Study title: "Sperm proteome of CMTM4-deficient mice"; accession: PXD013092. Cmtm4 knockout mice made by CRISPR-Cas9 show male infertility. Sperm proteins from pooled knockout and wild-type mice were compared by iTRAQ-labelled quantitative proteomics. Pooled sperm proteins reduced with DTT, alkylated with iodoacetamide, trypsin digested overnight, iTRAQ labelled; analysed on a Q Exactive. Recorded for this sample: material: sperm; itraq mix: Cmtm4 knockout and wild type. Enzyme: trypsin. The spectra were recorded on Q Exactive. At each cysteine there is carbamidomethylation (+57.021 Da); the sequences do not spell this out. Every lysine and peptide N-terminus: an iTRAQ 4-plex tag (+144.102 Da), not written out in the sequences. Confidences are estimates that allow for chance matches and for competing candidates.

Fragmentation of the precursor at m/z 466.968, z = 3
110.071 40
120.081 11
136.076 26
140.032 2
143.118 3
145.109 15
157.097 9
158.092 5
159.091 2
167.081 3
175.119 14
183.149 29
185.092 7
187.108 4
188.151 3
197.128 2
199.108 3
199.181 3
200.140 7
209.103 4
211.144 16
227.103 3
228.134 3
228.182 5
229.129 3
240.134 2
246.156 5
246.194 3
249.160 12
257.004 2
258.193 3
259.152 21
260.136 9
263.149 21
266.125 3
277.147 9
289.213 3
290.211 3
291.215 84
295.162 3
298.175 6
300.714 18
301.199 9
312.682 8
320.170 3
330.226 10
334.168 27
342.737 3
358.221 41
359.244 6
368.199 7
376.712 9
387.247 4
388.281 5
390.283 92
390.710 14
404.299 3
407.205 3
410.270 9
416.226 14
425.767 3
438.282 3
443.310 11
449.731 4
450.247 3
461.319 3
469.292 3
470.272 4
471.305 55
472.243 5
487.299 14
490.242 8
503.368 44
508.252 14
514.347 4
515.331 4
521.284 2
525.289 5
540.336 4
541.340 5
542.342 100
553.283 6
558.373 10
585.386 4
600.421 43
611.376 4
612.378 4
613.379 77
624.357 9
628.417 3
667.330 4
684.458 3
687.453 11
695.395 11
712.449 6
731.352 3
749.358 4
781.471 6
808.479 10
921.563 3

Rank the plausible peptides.
NVLAAVSPLVK, probability 99%

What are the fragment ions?
145.109: intact tag
157.097: int. SP-28
167.081: int. SP-18
183.149: int. PL-28
185.092: int. SP
187.108: int. VS
211.144: int. PL
259.152: b1
291.215: y1
298.175: int. SPL
300.714: y4(2+)
330.226: a2
358.221: b2
390.283: y2
443.310: a3
471.305: b3
503.368: y3
514.347: a4
542.342: b4
585.386: a5
600.421: y4
613.379: b5
684.458: a6
687.453: y5
712.449: b6
781.471: b7-18

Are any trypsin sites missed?
Missed sites: 0.